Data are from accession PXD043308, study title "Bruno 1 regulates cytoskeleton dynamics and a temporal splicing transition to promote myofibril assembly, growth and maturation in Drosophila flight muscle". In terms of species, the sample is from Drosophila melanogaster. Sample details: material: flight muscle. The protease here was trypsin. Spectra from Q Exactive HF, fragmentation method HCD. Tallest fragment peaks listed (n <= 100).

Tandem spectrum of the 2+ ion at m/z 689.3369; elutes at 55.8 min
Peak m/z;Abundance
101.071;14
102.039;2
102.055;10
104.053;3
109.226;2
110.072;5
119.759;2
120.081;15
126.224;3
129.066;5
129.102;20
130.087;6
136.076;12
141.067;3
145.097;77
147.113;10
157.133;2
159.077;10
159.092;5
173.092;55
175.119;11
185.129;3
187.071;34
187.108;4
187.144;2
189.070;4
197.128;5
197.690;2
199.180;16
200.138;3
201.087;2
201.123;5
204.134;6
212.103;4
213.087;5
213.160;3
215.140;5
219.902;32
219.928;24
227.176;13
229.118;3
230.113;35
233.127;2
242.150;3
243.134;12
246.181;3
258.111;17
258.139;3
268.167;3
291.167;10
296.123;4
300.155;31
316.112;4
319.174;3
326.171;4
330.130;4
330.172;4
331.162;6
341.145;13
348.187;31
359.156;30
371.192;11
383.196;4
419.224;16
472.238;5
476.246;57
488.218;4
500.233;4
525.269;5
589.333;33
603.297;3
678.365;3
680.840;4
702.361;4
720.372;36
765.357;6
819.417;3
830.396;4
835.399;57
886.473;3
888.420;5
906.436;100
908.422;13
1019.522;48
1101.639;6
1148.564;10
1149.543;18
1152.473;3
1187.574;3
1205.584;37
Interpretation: TAGELADMLGAGSGK - confident, 99%
Mods: none | Calculated mass: 1376.6606 Da | Mass error: -1.0 ppm | Share of listed intensity explained: 75% | Backbone bonds with an ion: 13 of 14 | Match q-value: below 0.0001 | Measured neutral mass: 1376.659 Da | Residues whose order the peaks leave open: T1-A2
Identified fragments:
147.113: y_1+
204.134: y_2+
291.167: y_3+
348.187: y_4+
419.224: y_5+
476.246: y_6+
589.333: y_7+
720.372: y_8+
835.399: y_9+
906.436: y_10+
1019.522: y_11+
1148.564: y_12+
1205.584: y_13+
603.297: y_13++
173.092: b_2+
230.113: b_3+
359.156: b_4+
472.238: b_5+
129.102: y_1-H2O+
130.087: y_1-NH3+
187.108: y_2-NH3+
331.162: y_4-NH3+
702.361: y_8-H2O+
888.420: y_10-H2O+
1187.574: y_13-H2O+
212.103: b_3-H2O+
341.145: b_4-H2O+
525.269: b_6-H2O+
145.097: a_2+
101.071: int(AG-CO)
129.066: int(AG)
157.133: int(LA-CO)
159.077: int(GE-CO)
185.129: int(LA)
187.071: int(GE)
215.140: int(EL-CO)
242.150: int(LGA)
243.134: int(EL)
258.111: int(AGE)
300.155: int(GEL)
371.192: int(AGEL)
102.055: immonium E
104.053: immonium M